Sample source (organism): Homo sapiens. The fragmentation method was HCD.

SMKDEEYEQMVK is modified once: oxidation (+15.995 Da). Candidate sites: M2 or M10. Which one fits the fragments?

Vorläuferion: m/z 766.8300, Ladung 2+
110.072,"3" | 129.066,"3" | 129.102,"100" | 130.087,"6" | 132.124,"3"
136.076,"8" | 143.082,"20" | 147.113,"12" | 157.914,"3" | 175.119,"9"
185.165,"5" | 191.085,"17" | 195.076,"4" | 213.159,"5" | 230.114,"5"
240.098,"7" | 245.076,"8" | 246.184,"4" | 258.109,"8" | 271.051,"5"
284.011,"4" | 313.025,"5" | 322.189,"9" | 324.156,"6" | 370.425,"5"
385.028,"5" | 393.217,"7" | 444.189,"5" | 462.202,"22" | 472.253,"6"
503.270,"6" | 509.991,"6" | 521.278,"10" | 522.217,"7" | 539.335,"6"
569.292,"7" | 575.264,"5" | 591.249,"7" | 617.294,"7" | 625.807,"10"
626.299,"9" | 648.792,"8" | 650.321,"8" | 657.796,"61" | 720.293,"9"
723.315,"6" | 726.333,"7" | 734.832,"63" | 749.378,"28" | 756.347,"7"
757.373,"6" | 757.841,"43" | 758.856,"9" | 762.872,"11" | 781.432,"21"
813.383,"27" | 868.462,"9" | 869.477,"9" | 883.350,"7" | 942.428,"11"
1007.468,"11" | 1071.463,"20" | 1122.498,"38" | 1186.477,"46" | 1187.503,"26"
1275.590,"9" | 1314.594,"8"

The site that agrees with y10++ at 657.796, y6+ at 813.383 and y9+ at 1186.477 is M10 and not M2. The modification sits at M10, so the peptide is SMKDEEYEQM(+15.99)VK.

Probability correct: 99%
Assignments: 147.11 is y1+ | 246.18 is y2+ | 393.22 is y3+ | 521.28 is y4+ | 650.32 is y5+ | 813.38 is y6+ | 942.43 is y7+ | 1071.46 is y8+ | 1186.48 is y9+ | 1314.59 is y10+ | 657.80 is y10++ | 723.32 is y11++ | 462.20 is b4+ | 591.25 is b5+ | 720.29 is b6+ | 883.35 is b7+ | 129.10 is y1-H2O+ | 130.09 is y1-NH3+ | 503.27 is y4-H2O+ | 1007.47 is y8-CH4SO+ | 1122.50 is y9-CH4SO+ | 648.79 is y10-H2O++ | 444.19 is b4-H2O+ | 191.09 is a2+ | 734.83 is precursor-CH4SO++ | 757.84 is precursor-H2O++ | 136.08 is imm(Y)